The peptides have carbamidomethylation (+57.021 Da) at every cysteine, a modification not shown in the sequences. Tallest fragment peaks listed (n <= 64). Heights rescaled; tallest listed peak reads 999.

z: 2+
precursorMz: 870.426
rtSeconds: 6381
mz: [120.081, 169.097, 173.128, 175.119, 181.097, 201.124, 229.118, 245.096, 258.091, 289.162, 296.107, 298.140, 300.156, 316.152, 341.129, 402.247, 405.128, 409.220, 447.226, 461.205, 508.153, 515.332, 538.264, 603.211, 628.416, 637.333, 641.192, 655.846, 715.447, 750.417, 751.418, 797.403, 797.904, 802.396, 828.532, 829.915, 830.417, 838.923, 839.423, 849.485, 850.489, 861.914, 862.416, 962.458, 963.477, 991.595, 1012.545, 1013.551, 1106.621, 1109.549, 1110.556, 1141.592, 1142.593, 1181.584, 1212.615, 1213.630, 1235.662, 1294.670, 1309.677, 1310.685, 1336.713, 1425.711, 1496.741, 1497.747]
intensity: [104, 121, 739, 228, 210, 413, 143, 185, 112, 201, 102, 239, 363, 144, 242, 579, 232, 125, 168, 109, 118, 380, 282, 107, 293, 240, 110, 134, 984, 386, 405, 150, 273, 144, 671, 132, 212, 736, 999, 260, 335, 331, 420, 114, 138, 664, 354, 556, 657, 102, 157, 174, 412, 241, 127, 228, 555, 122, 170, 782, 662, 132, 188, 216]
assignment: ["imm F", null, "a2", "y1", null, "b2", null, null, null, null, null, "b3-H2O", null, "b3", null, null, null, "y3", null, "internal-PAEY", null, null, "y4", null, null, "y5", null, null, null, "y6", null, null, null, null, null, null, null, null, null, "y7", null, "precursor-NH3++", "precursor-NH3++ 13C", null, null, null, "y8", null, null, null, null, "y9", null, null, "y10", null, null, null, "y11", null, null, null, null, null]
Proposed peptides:
- SLDDPAEYVLVESFR (prob. 0.99)
Elemental formula: C78H118N18O27; Calculated mass: 1738.8414 Da; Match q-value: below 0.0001; Source protein: Conserved protein (Rv1117, O06569); Taxon: Mycobacterium tuberculosis; Measured neutral mass: 1738.837 Da
Probably co-isolated: M(ox)PCTEDYLSLILNR (2+), giving b2 245.096, y2 289.162, y3 402.247, b3 405.128, y4 515.332, y5 628.416, y6 715.447, y7 828.532, y8 991.595, y9 1106.621, y10 1235.662, y11 1336.713, y12 1496.741

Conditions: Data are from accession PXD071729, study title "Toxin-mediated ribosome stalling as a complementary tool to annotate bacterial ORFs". Organism(s): Mycobacterium tuberculosis H37Rv. Digestion protease: trypsin. Spectrometer: Orbitrap Eclipse.